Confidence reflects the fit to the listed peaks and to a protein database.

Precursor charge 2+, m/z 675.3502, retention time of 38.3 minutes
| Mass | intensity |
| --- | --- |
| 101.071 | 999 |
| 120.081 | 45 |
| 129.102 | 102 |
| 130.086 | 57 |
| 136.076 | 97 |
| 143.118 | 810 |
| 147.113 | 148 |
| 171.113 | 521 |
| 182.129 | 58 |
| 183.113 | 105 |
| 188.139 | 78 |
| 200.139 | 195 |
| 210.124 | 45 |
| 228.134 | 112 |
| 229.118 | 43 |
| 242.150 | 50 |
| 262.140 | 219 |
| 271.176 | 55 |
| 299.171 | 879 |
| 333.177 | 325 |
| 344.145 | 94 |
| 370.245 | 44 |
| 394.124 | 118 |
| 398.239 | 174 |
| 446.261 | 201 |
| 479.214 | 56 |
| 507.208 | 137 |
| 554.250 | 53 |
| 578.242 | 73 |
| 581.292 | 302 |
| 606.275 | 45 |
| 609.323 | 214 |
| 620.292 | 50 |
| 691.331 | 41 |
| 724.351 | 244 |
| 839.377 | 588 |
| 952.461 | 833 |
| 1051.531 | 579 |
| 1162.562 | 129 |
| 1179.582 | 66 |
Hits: {"GLQVLN[Deamidated]DYLADK": "99%"}
Modified residues: deamidation on N6
Formula: C60H96N14O21
Theoretical neutral mass: 1348.6874 Da
Mass error: -1.2 ppm
Intensity explained: 93%
Species: Homo sapiens
Neutral mass: 1348.686 Da
Order not fixed by the main ion series: G1-L2
Assigned peaks:
m/z 101.071: immonium Q
m/z 129.102: y1-H2O
m/z 130.086: y1-NH3
m/z 136.076: immonium Y
m/z 143.118: a2
m/z 147.113: y1
m/z 171.113: b2
m/z 200.139: int QV-CO
m/z 228.134: int QV
m/z 229.118: int LN[Deamidated]
m/z 242.150: int LQ
m/z 262.140: y2
m/z 271.176: a3
m/z 299.171: b3
m/z 333.177: y3
m/z 344.145: int LN[Deamidated]D
m/z 370.245: a4
m/z 394.124: int N[Deamidated]DY
m/z 398.239: b4
m/z 446.261: y4
m/z 507.208: int LN[Deamidated]DY
m/z 581.292: y10-H2O++
m/z 609.323: y5
m/z 724.351: y6
m/z 839.377: y7
m/z 952.461: y8
m/z 1051.531: y9
m/z 1162.562: y10-NH3
m/z 1179.582: y10

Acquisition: The biological material was derived from Homo sapiens. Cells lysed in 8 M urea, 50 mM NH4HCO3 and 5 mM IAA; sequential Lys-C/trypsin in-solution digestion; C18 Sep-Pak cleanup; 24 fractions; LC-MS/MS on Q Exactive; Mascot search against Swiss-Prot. Precursor fragmentation: HCD.